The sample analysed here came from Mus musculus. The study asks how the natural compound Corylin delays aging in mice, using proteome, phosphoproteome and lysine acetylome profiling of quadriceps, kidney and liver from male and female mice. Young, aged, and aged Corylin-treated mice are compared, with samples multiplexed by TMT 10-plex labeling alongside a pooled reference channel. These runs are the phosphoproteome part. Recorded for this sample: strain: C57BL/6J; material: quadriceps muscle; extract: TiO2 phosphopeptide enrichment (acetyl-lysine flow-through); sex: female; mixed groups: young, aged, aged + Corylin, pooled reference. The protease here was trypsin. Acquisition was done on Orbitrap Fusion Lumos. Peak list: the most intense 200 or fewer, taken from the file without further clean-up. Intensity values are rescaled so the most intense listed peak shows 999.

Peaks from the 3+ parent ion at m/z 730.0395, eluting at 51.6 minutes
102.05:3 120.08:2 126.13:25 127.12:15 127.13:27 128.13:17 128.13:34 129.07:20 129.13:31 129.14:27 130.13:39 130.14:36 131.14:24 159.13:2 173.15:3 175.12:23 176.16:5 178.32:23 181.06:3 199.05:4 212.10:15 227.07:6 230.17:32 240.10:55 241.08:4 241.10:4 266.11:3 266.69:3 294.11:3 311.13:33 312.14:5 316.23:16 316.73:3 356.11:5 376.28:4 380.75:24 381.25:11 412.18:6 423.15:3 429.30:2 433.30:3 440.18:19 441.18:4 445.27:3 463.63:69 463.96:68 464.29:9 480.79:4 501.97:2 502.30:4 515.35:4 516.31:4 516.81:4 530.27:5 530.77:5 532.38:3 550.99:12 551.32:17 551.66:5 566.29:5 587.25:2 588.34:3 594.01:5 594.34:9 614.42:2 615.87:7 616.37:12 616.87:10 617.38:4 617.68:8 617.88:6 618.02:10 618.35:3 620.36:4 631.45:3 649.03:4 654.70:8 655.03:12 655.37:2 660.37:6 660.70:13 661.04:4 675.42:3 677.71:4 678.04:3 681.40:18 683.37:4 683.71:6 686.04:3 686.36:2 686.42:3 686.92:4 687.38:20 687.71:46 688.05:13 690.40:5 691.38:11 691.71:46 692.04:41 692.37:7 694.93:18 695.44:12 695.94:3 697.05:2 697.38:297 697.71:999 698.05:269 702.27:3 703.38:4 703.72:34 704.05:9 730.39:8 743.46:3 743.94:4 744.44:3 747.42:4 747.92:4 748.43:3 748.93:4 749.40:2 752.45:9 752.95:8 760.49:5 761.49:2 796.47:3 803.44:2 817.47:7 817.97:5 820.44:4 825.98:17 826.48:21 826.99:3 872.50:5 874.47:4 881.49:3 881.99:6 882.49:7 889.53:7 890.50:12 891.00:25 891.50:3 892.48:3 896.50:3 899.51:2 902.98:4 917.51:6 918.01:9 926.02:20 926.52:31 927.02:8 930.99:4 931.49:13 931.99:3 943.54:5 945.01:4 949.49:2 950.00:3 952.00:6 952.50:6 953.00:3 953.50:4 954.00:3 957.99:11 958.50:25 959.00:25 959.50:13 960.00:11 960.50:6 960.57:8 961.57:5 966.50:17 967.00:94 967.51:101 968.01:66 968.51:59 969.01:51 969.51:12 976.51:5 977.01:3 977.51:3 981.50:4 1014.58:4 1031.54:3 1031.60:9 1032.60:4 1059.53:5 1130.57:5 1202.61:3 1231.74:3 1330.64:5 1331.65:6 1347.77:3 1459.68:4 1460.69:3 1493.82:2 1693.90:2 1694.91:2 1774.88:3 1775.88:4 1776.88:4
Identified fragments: precursor-H3PO4^3+ 697.38, b2-H3PO4 240.10, tag reporter 130.13, tag reporter 130.14, tag reporter 128.13, b3-H3PO4 311.13, tag ion 230.17, y12^2+ isotope 926.52, tag reporter 129.13, tag reporter 127.13, tag reporter 129.14, tag reporter 126.13, y11^2+ isotope 891.00, y4^2+ 380.75, tag reporter 131.14, y1 175.12, y10^2+ isotope 826.48, y12^2+ 926.02, b4-H3PO4 440.18, y8^2+ 694.93, tag reporter 128.13, y10^2+ 825.98, y3^2+ 316.23, tag reporter 127.12, y13^3+ isotope 660.70, y11^2+ 890.50, y8^2+ isotope 695.44, y4^2+ isotope 381.25, y12^3+ isotope 618.02, y11^3+ isotope 594.34, y7 1031.60, y12-NH3^2+ isotope 918.01, y9^2+ 752.45, y9^2+ isotope 752.95, y12^3+ 617.68, y6 960.57, y12^2+ 2nd isotope 927.02, y11-NH3^2+ isotope 882.49, y10-NH3^2+ 817.47, y5 889.53, y11-NH3^2+ 881.99, b10-H3PO4 isotope 1331.65, y13^3+ 660.37, y12-NH3^2+ 917.51, b7-H3PO4^2+ 530.27, b7-H3PO4 1059.53, b3-H3PO4 isotope 312.14, b7-H3PO4^2+ isotope 530.77, y6 isotope 961.57, y5-NH3 872.50, y10-NH3^2+ isotope 817.97, y4 760.49, y11^3+ 594.01, b8-H3PO4 1130.57, y6-NH3 943.54, b10-H3PO4 1330.64, FDK(tmt) internal 620.36, y6^2+ 480.79, y7^2+ isotope 516.81, y9-NH3^2+ 743.94, y8-NH3^2+ isotope 686.92, b4-H3PO4 isotope 441.18, y13^3+ 2nd isotope 661.04, b2-H3PO4 isotope 241.10, y7^2+ 516.31, y2-NH3 515.35, y7 isotope 1032.60, y7-NH3 1014.58, b11-H3PO4 1459.68, y10^2+ 2nd isotope 826.99, y8^2+ 2nd isotope 695.94, b11-H3PO4 isotope 1460.69, y2 532.38, y12^3+ 2nd isotope 618.35, b6-H3PO4 702.27, y5^2+ 445.27, y3 631.45, y8-NH3^2+ 686.42, y9-NH3^2+ isotope 744.44, y3^2+ isotope 316.73, y11-H2O^2+ 881.49, y4-NH3 743.46, y2^2+ 266.69, y11^2+ 2nd isotope 891.50, Imm-E 102.05, b5-H3PO4 587.25, y4 isotope 761.49, Imm-F 120.08, y3-NH3 614.42, EFDK(tmt) internal 749.40
Top hit: (ac)-S(ph)QAEFDK(tmt)AAEEVK(tmt)R (confident, 99%)
Modifications: acetylation on the N-terminus, phosphorylation on S1, a TMT 6/10/11-plex tag on K7 and a TMT 6/10/11-plex tag on K13 | Calculated monoisotopic mass: 2187.0979 Da | Precursor error: -0.5 ppm | Backbone bonds with an ion: 13 of 13 | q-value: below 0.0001 | Protein's organism: Mus musculus